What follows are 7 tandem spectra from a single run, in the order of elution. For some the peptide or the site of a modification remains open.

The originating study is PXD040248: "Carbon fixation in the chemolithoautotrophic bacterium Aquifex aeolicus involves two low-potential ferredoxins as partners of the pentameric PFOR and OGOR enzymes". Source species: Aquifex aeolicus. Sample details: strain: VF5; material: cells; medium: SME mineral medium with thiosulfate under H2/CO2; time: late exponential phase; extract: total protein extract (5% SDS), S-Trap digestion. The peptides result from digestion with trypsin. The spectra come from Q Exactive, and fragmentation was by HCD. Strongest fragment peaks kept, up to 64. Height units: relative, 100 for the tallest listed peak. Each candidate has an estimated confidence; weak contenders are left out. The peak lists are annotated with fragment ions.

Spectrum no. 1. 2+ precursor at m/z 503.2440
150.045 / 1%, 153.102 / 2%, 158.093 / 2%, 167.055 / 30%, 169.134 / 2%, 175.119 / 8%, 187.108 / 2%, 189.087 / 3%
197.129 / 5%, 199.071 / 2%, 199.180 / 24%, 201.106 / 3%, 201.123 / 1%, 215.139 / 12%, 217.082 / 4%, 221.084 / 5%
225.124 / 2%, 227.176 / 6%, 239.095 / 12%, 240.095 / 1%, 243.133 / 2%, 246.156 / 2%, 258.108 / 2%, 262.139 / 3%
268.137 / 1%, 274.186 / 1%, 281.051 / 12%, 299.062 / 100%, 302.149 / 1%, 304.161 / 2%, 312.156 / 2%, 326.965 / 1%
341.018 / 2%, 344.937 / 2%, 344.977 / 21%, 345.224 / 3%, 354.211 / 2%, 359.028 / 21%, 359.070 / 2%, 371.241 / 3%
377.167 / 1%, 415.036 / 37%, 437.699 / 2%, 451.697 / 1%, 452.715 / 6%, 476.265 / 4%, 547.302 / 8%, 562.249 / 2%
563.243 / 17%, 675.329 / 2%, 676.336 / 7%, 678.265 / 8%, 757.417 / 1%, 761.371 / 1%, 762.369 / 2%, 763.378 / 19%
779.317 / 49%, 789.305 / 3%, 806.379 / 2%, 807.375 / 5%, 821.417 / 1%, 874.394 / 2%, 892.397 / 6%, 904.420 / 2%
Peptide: unassigned

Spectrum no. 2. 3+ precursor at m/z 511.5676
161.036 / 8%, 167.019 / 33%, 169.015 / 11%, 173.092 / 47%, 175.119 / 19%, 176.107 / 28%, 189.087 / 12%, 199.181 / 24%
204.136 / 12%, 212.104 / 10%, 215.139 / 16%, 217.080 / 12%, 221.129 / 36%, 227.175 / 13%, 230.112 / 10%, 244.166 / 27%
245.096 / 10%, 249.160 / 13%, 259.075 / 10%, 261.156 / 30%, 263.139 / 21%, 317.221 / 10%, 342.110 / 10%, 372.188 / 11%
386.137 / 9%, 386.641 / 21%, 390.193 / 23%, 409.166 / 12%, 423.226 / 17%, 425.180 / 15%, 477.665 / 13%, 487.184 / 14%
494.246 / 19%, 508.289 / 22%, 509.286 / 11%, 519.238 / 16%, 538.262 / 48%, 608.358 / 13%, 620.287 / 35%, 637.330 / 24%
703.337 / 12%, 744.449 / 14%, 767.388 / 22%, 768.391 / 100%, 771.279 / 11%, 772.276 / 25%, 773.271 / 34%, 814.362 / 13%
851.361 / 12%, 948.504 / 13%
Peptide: unidentified

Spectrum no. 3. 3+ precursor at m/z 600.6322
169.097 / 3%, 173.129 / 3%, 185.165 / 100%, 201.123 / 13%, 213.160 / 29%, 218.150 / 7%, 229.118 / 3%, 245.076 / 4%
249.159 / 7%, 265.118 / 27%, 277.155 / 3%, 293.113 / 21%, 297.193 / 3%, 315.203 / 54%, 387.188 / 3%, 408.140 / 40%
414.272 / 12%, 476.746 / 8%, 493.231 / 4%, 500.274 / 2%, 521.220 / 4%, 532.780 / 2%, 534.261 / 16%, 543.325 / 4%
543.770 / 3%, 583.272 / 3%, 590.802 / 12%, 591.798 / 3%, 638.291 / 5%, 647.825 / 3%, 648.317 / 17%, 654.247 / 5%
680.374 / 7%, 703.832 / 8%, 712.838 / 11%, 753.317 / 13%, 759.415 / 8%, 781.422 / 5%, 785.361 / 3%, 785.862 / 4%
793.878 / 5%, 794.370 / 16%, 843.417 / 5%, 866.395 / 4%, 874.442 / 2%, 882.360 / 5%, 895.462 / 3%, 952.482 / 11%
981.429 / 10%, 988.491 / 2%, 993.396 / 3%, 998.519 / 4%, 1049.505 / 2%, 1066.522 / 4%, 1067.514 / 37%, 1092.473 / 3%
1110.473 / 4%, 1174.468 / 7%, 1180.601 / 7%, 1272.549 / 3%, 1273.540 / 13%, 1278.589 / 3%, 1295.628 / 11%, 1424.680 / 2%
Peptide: unassigned
Seems to contain ions of: VIYEDLNGNTHEVPAK, 3+, precursor 600.30. Ions: b2 213.160, y2 218.150, y3 315.203, y4 414.272, y6 680.374, y7 781.422, y8 895.462, y9 952.482, y10 1066.522

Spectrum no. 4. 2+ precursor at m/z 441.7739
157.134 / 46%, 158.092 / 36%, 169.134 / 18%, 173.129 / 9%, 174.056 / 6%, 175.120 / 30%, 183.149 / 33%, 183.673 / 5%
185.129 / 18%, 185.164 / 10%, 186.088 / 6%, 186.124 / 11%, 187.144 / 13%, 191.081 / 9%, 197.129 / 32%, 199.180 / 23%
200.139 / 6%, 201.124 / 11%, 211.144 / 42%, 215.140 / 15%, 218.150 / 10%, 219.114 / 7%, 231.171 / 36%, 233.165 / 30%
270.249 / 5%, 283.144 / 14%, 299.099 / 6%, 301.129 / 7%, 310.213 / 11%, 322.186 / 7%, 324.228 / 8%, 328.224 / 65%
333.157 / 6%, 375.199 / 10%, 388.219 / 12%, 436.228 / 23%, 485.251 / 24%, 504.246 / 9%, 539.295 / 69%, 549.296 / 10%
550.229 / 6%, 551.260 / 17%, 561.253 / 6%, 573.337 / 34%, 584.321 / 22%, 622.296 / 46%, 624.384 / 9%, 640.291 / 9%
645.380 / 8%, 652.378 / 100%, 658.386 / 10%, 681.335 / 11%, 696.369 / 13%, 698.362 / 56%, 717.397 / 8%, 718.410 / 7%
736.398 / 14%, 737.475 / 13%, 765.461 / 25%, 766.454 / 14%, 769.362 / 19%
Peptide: not identified

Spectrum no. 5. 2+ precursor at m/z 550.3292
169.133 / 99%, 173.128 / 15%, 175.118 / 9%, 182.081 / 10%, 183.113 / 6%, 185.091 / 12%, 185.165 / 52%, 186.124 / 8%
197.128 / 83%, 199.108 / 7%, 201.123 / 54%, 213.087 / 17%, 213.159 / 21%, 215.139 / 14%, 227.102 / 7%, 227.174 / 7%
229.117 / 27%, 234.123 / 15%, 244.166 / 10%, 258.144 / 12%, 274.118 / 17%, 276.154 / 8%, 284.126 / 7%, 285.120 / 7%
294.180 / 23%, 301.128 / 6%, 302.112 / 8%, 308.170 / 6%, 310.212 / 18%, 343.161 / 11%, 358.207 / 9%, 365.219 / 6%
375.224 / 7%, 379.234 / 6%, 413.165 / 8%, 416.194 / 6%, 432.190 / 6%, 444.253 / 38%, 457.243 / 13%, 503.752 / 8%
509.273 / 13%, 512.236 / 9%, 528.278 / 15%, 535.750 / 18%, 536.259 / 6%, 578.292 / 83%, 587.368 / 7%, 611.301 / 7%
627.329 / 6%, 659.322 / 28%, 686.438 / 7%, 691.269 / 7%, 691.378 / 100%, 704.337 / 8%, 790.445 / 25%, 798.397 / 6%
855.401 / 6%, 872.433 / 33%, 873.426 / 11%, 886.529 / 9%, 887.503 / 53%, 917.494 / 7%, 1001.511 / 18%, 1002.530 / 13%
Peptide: no reliable match
Seems to contain ions of: VENVMAYFK, 2+, precursor 550.78. Ions: b2 229.117, y2 294.180, b3 343.161, y3 457.243, y4 528.278, y5 659.322, y7 872.433

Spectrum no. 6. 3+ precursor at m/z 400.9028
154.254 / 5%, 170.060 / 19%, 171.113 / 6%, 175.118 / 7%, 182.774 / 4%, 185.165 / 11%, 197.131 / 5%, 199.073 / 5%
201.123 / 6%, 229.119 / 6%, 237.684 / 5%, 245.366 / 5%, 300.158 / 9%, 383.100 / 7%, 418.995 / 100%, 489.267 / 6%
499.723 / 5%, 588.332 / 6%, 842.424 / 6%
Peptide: unknown

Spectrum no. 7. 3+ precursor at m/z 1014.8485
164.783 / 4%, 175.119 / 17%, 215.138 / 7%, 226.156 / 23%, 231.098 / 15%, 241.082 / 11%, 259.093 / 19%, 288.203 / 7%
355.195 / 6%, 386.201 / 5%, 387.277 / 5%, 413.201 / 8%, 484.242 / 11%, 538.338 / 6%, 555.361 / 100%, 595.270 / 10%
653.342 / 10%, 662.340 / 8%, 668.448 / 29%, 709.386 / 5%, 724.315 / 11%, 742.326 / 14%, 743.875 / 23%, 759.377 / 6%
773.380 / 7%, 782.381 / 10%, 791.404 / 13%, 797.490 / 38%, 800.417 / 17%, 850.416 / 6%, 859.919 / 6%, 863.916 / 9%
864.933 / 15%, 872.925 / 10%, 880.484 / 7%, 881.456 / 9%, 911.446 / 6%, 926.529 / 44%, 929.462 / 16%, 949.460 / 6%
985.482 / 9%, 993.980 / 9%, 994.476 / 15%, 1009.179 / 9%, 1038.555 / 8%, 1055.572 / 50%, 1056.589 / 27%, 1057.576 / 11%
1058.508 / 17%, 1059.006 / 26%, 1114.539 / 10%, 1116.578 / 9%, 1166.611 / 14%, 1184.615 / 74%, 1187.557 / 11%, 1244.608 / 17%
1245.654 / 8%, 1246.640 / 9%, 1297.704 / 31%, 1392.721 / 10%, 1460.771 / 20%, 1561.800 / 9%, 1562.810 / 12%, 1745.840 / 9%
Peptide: not identified